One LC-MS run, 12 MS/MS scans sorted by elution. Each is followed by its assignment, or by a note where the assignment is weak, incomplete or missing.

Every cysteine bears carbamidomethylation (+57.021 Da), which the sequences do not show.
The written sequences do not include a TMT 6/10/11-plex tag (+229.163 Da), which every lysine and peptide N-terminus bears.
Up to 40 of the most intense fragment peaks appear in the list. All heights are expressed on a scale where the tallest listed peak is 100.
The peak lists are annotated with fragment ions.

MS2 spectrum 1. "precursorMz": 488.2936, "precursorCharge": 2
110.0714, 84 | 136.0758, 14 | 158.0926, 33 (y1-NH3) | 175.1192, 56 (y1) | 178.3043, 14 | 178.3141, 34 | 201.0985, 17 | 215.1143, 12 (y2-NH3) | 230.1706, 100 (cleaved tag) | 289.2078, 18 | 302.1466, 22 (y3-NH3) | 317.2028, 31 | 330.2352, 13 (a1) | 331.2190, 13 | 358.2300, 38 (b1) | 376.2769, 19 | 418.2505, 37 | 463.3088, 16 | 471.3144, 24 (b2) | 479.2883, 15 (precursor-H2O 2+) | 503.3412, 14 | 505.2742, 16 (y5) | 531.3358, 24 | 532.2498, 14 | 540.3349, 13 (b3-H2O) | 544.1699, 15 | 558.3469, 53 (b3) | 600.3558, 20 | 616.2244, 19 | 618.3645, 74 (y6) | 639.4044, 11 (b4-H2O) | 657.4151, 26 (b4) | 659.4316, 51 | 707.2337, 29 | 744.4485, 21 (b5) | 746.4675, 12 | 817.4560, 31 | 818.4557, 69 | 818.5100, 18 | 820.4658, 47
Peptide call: QLSVSGR (confidence 90%)
Calculated mass: 974.5712 Da
Residues whose order the peaks leave open: none

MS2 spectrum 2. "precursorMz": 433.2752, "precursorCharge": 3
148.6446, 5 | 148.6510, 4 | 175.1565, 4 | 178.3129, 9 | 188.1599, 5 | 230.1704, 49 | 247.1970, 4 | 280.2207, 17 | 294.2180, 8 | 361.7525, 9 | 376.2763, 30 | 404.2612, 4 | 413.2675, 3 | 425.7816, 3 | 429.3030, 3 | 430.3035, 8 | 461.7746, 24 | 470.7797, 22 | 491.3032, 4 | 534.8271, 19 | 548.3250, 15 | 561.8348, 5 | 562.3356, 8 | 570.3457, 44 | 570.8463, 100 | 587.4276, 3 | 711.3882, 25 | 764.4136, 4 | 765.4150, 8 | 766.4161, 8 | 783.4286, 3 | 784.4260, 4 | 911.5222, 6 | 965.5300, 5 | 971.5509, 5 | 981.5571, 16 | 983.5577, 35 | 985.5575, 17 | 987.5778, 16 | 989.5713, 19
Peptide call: no reliable match

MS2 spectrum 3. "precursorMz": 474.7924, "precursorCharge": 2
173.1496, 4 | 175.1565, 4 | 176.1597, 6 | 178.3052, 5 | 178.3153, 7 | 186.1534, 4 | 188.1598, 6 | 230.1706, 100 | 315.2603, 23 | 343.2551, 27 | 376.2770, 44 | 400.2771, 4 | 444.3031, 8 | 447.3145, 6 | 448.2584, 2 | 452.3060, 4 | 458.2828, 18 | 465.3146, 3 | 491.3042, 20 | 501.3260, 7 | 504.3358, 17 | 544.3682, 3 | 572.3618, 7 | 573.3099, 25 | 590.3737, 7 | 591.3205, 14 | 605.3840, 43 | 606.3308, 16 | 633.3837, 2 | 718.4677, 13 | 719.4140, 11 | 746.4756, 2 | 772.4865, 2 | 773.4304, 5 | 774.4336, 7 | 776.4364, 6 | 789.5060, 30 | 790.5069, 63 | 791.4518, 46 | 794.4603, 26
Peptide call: unknown

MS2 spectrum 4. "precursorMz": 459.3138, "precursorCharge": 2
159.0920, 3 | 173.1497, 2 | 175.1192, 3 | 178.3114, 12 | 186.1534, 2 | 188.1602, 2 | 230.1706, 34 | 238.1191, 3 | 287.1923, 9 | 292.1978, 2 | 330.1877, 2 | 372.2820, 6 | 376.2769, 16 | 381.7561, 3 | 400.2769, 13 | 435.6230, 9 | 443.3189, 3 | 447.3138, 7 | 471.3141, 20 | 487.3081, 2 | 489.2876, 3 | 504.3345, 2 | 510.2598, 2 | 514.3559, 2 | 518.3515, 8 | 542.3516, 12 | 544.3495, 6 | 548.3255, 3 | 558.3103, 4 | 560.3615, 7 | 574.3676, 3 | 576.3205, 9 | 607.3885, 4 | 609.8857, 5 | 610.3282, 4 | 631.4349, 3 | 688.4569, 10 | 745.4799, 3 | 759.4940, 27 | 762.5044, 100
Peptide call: unassigned

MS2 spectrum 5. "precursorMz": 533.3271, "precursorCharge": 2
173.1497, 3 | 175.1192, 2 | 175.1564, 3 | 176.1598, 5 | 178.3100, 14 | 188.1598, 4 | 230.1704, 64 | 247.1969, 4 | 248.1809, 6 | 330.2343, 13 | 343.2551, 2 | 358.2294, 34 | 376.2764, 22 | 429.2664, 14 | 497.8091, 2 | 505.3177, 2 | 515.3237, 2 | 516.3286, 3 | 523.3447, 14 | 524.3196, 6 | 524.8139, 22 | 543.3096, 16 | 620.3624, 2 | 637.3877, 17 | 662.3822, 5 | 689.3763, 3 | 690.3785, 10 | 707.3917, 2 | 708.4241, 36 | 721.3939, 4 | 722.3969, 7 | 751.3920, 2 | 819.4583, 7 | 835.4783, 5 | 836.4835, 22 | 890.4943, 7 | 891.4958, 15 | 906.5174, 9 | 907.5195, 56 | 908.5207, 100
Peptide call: no reliable match

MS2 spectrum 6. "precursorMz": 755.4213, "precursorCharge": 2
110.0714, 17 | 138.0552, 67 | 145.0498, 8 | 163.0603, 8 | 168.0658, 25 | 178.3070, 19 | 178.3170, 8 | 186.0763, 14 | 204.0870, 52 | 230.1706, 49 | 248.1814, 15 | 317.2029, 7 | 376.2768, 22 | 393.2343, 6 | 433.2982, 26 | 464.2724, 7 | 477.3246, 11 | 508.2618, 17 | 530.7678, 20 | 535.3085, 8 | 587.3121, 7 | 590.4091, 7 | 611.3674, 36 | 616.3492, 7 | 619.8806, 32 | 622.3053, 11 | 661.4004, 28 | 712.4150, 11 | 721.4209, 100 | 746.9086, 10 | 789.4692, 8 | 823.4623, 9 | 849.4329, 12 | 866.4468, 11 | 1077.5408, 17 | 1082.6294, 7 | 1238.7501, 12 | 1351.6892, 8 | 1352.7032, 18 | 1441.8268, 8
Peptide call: unknown

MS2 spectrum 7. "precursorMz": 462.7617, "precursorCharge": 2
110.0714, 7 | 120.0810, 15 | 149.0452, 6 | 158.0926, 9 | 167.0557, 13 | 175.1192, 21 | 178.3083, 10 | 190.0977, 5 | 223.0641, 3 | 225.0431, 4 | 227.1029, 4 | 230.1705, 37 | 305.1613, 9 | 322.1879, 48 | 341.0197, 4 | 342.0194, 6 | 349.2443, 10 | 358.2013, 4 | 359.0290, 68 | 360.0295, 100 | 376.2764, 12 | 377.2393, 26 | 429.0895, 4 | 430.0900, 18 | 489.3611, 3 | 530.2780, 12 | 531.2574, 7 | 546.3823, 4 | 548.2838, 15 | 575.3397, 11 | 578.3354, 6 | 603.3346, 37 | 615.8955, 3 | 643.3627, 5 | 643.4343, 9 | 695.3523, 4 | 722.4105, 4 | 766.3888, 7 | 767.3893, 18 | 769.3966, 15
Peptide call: unidentified

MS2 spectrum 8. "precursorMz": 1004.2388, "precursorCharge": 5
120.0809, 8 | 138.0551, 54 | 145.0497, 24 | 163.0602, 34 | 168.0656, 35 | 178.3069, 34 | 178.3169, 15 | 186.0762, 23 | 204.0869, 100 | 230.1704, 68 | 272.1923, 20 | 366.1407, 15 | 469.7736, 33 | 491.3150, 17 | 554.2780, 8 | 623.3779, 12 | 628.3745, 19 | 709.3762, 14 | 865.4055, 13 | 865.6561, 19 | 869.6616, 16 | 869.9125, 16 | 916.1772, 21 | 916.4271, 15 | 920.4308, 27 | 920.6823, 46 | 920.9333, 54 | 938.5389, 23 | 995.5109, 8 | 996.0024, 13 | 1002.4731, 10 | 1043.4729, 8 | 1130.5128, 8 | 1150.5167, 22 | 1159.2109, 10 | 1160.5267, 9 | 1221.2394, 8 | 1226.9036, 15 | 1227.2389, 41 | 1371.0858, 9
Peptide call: no peptide assigned

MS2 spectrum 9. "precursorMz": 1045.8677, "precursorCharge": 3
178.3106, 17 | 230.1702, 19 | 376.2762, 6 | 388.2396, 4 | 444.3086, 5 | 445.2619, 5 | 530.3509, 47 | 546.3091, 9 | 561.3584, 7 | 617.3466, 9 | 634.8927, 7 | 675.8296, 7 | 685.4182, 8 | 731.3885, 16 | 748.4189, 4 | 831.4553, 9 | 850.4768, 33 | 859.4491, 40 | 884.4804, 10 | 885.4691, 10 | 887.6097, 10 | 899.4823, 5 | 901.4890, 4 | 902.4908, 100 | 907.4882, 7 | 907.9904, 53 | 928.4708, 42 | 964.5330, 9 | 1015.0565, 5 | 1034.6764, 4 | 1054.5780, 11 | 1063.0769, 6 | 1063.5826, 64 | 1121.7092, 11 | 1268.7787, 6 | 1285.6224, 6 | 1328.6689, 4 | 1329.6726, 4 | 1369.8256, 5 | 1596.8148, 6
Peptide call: not identified

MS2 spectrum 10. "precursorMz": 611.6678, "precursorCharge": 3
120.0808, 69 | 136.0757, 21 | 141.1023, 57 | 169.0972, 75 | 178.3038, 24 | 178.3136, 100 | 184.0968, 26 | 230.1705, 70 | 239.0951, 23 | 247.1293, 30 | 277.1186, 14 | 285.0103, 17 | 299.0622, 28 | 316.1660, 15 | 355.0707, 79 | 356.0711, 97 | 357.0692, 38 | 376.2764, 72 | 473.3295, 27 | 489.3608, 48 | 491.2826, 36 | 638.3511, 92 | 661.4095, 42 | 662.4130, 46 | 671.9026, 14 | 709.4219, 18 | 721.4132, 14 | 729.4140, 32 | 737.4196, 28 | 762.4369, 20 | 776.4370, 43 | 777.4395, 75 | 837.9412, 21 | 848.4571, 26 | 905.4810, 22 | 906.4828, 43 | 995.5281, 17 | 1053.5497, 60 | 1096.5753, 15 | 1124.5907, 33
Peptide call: not identified

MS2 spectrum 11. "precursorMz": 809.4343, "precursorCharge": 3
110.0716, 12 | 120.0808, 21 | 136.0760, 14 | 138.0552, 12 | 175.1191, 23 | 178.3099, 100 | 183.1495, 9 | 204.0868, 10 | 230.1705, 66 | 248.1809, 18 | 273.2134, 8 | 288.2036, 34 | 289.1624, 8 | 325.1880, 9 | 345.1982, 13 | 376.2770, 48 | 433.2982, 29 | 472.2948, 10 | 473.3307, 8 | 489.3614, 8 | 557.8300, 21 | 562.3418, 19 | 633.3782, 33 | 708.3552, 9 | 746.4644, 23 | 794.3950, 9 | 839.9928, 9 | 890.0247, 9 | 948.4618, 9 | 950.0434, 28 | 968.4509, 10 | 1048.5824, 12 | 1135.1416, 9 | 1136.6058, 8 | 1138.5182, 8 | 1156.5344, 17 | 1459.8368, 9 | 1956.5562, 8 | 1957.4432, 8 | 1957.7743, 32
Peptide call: unassigned

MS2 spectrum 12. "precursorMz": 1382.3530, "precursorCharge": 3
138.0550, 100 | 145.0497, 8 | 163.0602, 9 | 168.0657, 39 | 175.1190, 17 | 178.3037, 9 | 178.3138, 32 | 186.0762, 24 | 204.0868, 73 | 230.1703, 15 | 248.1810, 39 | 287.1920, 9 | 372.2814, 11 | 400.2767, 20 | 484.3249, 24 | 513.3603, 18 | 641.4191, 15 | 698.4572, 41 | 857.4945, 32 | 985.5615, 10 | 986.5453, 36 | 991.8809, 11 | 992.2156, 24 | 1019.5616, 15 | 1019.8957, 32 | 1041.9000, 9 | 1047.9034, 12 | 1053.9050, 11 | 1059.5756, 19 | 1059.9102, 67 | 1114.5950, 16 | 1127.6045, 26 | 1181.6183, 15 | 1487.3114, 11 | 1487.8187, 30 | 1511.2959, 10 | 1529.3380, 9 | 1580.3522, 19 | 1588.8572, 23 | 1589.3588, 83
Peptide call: no confident match

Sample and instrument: The specimen is from Arabidopsis thaliana. The sample: strain: Col-4; material: seedlings; genotype: wild type; medium: half-strength Murashige and Skoog, 1% sucrose, agar; fraction: 5. Digested with trypsin. Instrument: Orbitrap Fusion Lumos, HCD.